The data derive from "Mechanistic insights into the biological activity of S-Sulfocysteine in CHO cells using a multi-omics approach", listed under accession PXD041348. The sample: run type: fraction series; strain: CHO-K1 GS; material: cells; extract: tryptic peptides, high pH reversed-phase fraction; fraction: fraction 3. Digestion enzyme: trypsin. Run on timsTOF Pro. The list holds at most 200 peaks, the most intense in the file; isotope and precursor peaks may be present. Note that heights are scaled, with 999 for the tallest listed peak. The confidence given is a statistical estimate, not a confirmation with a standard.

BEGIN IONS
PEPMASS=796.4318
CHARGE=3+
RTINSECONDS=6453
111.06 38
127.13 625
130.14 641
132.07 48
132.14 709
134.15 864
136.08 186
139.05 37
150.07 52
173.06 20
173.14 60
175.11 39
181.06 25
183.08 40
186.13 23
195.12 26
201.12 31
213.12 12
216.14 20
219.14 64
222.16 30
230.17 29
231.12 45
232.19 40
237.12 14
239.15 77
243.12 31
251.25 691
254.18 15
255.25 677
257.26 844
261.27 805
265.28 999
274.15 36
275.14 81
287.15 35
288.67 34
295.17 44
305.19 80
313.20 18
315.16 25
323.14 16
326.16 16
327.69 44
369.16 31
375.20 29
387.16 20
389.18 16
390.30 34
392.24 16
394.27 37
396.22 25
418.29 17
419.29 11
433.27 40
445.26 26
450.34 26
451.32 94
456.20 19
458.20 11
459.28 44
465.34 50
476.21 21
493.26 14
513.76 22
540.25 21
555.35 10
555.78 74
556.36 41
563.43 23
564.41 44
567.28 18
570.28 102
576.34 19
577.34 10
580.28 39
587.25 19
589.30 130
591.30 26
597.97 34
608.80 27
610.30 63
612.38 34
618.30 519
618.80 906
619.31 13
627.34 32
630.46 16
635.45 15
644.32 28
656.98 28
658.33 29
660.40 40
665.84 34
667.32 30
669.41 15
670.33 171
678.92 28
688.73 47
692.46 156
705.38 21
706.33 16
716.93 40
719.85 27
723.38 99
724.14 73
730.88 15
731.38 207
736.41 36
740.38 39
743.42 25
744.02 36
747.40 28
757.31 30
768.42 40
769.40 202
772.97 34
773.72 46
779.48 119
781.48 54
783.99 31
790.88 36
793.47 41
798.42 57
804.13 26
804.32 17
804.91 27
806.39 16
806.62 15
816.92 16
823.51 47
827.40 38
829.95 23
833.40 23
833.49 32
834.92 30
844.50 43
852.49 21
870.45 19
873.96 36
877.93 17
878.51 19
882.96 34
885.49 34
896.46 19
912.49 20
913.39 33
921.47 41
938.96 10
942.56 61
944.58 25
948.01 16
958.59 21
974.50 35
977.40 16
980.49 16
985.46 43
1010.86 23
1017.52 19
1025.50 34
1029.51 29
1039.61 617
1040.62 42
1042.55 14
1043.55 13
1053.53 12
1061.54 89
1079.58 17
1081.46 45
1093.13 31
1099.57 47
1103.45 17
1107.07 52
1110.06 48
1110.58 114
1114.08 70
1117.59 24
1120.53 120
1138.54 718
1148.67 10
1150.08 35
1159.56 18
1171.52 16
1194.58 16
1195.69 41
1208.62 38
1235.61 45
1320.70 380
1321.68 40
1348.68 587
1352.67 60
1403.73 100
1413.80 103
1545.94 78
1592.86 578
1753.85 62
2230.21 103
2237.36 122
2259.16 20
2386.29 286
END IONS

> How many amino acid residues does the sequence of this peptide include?
Residue count: 16.

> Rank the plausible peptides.
[TMTpro]-RDGDFENPIPYSGAIK[TMTpro] (confidence 0.99)

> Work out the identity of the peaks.
127.13 [reporter ion], 130.14 [reporter ion], 132.14 [reporter ion], 134.15 [reporter ion], 136.08 [imm Y], 288.67 [b2^2], 451.32 [y1], 476.21 [internal-PYSGA], 564.41 [y2], 576.34 [b2], 577.34 [b2+i], 618.30 [b8^2], 635.45 [y3], 665.84 [b9-H2O^2], 692.46 [y4], 723.38 [b10^2], 779.48 [y5], 804.91 [b11^2], 942.56 [y6], 1039.61 [y7], 1040.62 [y7+i], 1120.53 [b7-H2O], 1138.54 [b7], 1235.61 [b8], 1348.68 [b9]

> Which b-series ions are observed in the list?
b2, b7, b8, b9, b10 and b11.

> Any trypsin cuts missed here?
1, located after R1.

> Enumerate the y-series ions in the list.
y1, y2, y3, y4, y5, y6 and y7.

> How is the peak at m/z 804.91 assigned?
The peak at m/z 804.91 comes from b11^2, that is, the first 11 residues (RDGDFENPIPY), charge 2+.